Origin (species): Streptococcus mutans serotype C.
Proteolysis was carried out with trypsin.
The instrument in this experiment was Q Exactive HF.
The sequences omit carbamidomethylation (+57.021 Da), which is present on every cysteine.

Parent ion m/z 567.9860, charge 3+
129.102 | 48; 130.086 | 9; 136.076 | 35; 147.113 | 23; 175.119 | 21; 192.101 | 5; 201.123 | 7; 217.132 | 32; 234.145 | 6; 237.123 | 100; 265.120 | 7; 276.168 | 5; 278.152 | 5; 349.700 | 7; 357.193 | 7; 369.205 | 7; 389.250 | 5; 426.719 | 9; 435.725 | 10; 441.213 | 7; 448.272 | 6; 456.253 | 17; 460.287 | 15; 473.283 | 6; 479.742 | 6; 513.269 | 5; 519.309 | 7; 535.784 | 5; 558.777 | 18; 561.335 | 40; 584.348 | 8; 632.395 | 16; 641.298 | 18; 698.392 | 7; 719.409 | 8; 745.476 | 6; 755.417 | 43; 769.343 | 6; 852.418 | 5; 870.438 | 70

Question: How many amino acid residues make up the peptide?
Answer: It contains 15 residues.

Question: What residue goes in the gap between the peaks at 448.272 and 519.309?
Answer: The interval measures 71.037 and matches alanine (A), residue mass 71.037.

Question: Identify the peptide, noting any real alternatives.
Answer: RAEVKEEDILATLSK
Posterior probability: 99%

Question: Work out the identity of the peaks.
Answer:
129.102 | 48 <y1-H2O>; 130.086 | 9 <y1-NH3>; 136.076 | 35 <none>; 147.113 | 23 <y1>; 175.119 | 21 <none>; 192.101 | 5 <none>; 201.123 | 7 <none>; 217.132 | 32 <none>; 234.145 | 6 <y2>; 237.123 | 100 <none>; 265.120 | 7 <none>; 276.168 | 5 <none>; 278.152 | 5 <none>; 349.700 | 7 <none>; 357.193 | 7 <b3>; 369.205 | 7 <none>; 389.250 | 5 <none>; 426.719 | 9 <none>; 435.725 | 10 <none>; 441.213 | 7 <none>; 448.272 | 6 <y4>; 456.253 | 17 <b4>; 460.287 | 15 <none>; 473.283 | 6 <none>; 479.742 | 6 <none>; 513.269 | 5 <none>; 519.309 | 7 <y5>; 535.784 | 5 <b9 2+>; 558.777 | 18 <none>; 561.335 | 40 <none>; 584.348 | 8 <b5>; 632.395 | 16 <y6>; 641.298 | 18 <none>; 698.392 | 7 <none>; 719.409 | 8 <none>; 745.476 | 6 <y7>; 755.417 | 43 <none>; 769.343 | 6 <none>; 852.418 | 5 <none>; 870.438 | 70 <none>